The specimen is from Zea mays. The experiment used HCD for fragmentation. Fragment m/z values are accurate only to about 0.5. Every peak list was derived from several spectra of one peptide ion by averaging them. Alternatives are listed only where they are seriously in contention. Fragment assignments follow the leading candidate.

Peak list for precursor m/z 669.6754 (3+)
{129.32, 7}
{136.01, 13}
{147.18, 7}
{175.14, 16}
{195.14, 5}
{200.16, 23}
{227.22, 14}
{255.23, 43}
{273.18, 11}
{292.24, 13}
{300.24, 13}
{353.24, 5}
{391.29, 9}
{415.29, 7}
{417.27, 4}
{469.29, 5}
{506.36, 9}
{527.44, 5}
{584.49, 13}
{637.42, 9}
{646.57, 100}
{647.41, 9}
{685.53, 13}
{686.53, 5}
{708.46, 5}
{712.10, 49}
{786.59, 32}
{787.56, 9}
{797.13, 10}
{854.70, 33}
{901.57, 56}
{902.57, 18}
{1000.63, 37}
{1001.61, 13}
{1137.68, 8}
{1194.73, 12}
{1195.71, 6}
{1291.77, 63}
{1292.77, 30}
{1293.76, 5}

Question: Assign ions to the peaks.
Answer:
646.57: y13^2
1291.77: y13
901.57: y9
712.10: y14^2
1000.63: y10
854.70: y17^2
786.59: y8
1292.77: y13+i
902.57: y9+i
175.14: y1
300.24: b2
685.53: y7
584.49: y6
1001.61: y10+i
1194.73: y12
797.13: y16^2
787.56: y8+i
637.42: y13-18^2
1137.68: y11
415.29: b3
1195.71: y12+i
686.53: y7+i
527.44: y5

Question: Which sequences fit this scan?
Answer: WIDAVMPGHVDTTGGPVVR [99%]

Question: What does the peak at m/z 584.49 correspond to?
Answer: It is y6 at m/z 584.49: the last 6 residues (GGPVVR), charge 1+.

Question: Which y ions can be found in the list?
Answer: y1, y5, y6, y7, y8, y9, y10, y11, y12, y13, y14, y16 and y17.

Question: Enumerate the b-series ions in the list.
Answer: b2 and b3.